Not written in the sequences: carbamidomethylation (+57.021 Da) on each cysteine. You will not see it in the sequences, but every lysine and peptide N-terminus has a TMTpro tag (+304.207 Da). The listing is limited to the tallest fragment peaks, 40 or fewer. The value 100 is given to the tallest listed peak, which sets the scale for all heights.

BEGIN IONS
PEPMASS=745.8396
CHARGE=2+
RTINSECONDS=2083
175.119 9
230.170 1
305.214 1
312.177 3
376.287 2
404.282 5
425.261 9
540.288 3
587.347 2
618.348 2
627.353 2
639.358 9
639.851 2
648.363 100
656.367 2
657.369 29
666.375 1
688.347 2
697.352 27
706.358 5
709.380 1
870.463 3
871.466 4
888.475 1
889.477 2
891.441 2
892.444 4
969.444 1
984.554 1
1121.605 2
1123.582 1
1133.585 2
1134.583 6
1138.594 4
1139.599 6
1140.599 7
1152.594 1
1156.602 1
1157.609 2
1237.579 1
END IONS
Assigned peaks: 175.119 [y1 +R], 312.177 [y2 +H], 425.261 [y3 +L], 540.288 [y4 +D], 639.358 [y5 +V], 404.282 [b1 +V], 587.347 [b4-98], 376.287 [a1], 305.214 [whole tag]
Candidate sequences:
  VGGS[Phospho]S[Phospho]VDLHR	secure, 99%
Mods: phosphorylation on S4 and phosphorylation on S5
Chemical formula: C50[13C]7H98N16[15N]2O24P2
Theoretical neutral mass: 1489.6652 Da
Precursor error: -0.4 ppm
Matched intensity: 16%
Protein: Catenin delta-1 (CTNND1, O60716)
Position in protein: 265-274
Precursor neutral mass: 1489.665 Da

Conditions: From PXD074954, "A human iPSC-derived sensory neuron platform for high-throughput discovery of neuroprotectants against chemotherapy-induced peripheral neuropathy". Taxonomy: Homo sapiens. The sample: run type: fraction series; extract: Fe-NTA phosphopeptide enrichment; fraction: 7. Digest: trypsin. Measured on Orbitrap Ascend (HCD).